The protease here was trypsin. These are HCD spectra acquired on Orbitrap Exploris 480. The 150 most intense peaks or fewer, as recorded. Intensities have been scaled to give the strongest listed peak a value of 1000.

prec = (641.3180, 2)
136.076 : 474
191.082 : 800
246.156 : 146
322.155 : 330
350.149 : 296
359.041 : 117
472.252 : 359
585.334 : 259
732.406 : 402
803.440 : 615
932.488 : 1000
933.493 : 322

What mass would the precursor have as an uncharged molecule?
That works out to 1280.621 Da: (m/z − 1.00728) × 2.

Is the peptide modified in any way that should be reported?
No.

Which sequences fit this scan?
* YWEAFLPEAR [secure, 99%]

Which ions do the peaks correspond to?
ion	m/z
y2 +AR	246.156
y4 +PE	472.252
y5 +L	585.334
y6 +F	732.406
y7 +A	803.440
y8 +E	932.488
b2 +YW	350.149
a2	322.155
imm(Y)	136.076
y8 isotope	933.493

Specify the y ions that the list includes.
y2, y4, y5, y6, y7 and y8.

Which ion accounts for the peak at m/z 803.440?
m/z: 803.440 | Ion: y7 | Description: the last 7 residues (AFLPEAR), charge 1+